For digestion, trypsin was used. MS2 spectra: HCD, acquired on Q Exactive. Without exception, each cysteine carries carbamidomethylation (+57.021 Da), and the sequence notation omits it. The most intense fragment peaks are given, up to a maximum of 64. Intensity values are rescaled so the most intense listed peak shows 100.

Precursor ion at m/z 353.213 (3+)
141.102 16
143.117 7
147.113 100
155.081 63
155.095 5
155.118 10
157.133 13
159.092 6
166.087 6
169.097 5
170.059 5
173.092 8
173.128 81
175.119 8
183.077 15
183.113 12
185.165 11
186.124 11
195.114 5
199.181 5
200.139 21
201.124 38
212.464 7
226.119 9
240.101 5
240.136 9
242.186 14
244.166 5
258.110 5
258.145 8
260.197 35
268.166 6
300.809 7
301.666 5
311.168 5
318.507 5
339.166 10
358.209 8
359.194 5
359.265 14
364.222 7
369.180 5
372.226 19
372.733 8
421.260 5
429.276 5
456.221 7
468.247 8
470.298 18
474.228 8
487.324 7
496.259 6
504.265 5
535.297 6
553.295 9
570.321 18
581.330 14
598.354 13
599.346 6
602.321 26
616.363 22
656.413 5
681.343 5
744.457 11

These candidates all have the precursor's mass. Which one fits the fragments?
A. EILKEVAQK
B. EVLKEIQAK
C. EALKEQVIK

It's C: EALKEQVIK.

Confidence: high
Interpreted peaks: 147.11 [y1], 260.20 [y2], 616.36 [y5], 470.30 [y4-NH3], 183.08 [b2-H2O], 242.19 [y2-H2O], 359.27 [y3], 598.35 [y5-H2O], 744.46 [y6], 553.30 [b5-H2O], 173.09 [a2], 372.73 [y6²⁺], 487.32 [y4], 364.22 [y6-NH3²⁺], 599.35 [y5-NH3], 244.17 [y4²⁺], 429.28 [y7²⁺]